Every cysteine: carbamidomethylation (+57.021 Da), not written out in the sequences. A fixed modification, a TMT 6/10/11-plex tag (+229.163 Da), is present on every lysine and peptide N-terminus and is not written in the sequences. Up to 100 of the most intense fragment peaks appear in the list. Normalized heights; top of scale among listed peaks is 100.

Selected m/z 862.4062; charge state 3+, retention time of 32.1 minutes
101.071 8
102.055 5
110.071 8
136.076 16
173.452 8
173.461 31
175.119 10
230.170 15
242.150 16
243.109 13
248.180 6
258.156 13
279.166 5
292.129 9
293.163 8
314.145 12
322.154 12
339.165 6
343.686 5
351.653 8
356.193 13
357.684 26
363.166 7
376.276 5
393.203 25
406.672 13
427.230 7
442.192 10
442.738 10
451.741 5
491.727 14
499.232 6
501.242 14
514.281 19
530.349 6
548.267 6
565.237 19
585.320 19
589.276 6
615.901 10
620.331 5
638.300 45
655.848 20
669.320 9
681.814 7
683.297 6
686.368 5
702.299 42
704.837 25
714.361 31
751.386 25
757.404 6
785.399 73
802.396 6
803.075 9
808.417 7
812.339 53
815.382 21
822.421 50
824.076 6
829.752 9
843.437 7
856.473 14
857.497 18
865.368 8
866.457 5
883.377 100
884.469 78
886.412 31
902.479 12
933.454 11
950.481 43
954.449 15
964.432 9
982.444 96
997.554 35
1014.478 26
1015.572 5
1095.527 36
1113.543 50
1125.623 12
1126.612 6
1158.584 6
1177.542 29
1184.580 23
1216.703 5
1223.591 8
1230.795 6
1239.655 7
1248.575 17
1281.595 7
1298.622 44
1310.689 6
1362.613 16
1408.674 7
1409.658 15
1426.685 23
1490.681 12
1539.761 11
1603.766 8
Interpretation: GTGS[+79.9663]AEAVLQNAYQAIHNEM[+15.9949]R [60%]; else GT[+79.9663]GSAEAVLQNAYQAIHNEM[+15.9949]R [10%]; else something else [30%]
These differ only in where the modification sits.
Peaks accounted for for the first candidate:
ion	m/z
y1	175.119
y2	322.154
y4	565.237
y5	702.299
y5 2+	351.653
y6	815.382
y7	886.412
y8	1014.478
y9	1177.542
y9 2+	589.276
y10	1248.575
y11	1362.613
y11 2+	681.814
y12	1490.681
y13	1603.766
b5	683.297
b6	812.339
b7	883.377
b8	982.444
b9	1095.527
b10	1223.591
b12	1408.674
y2-CH4SO	258.156
y4-CH4SO	501.242
y5-CH4SO	638.300
y6-CH4SO	751.386
y7-CH4SO	822.421
y8-CH4SO	950.481
y8-NH3 2+	499.232
y9-CH4SO	1113.543
y10-CH4SO	1184.580
y11-CH4SO	1298.622
y12-CH4SO	1426.685
y13-CH4SO	1539.761
b4-H3PO4	514.281
b5-H3PO4	585.320
b6-H3PO4	714.361
b7-H3PO4	785.399
b7-H2O	865.368
b8-H3PO4	884.469
b8-H2O	964.432
b9-H3PO4	997.554
b11-H3PO4	1239.655
b12-H3PO4	1310.689
a8	954.449
precursor-H3PO4 3+	829.752
int LQ	242.150
int QN	243.109
int YQ	292.129
int QNA	314.145
int LQN	356.193
int AYQ	363.166
int LQNA	427.230
Q immonium	101.071
E immonium	102.055
H immonium	110.071
Y immonium	136.076
whole tag	230.170

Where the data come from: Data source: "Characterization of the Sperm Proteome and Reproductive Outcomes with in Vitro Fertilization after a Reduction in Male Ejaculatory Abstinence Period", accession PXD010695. Organism of origin: Homo sapiens. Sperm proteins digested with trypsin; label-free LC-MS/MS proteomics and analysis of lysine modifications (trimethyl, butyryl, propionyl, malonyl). Conditions of this sample: material: sperm from semen; clinical group: normal. Proteolysis was carried out with trypsin. Recorded with HCD fragmentation (instrument: Orbitrap Fusion).